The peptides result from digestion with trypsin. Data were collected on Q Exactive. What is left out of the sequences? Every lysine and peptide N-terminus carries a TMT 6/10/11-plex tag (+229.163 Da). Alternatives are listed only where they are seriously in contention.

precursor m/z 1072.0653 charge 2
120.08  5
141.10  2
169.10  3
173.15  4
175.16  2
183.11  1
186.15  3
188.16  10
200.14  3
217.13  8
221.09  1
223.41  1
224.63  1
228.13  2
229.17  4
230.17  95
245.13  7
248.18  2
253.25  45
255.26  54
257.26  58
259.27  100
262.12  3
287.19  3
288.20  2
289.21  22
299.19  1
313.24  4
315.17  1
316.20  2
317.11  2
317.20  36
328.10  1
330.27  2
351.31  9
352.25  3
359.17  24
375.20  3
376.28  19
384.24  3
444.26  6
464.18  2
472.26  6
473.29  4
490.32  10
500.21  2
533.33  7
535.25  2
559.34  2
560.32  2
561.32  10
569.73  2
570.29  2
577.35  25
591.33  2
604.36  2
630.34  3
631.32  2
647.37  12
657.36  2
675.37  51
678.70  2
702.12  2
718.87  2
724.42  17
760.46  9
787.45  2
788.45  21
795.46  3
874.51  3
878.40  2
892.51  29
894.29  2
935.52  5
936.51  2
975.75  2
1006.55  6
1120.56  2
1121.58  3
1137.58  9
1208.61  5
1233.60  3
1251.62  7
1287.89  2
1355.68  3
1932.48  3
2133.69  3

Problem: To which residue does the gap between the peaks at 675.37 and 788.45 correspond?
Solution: The gap equals 113.08 and corresponds to leucine or isoleucine (L/I), which has a residue mass of 113.08.

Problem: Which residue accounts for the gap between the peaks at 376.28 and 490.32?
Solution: The residue matching the gap of 114.04 is asparagine (N), residue mass 114.04.

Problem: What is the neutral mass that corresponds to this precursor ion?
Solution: It is 2142.116 Da, since (m/z − 1.00728) × 2 gives that value.

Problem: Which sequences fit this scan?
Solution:
* SPFNIFSN[Deamidated]NPAFSNK (firm)

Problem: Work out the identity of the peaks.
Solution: {"120.08": "imm(F)", "230.17": "cleaved tag", "289.21": "a1+", "317.11": "int SN[Deamidated]N", "317.20": "b1+", "359.17": "int PFN", "375.20": "int FNI", "376.28": "y1+", "464.18": "int FSN[Deamidated]N", "472.26": "int PFNI", "473.29": "y2-NH3+", "490.32": "y2+", "533.33": "a3+", "559.34": "y3-H2O+", "560.32": "y3-NH3+", "561.32": "b3+", "577.35": "y3+", "647.37": "a4+", "657.36": "b4-H2O+", "675.37": "b4+", "724.42": "y4+", "760.46": "a5+", "788.45": "b5+", "795.46": "y5+", "874.51": "y6-H2O+", "892.51": "y6+", "935.52": "b6+", "1006.55": "y7+", "1121.58": "y8+", "1137.58": "b8+", "1208.61": "y9+", "1233.60": "b9-H2O+", "1251.62": "b9+", "1355.68": "y10+"}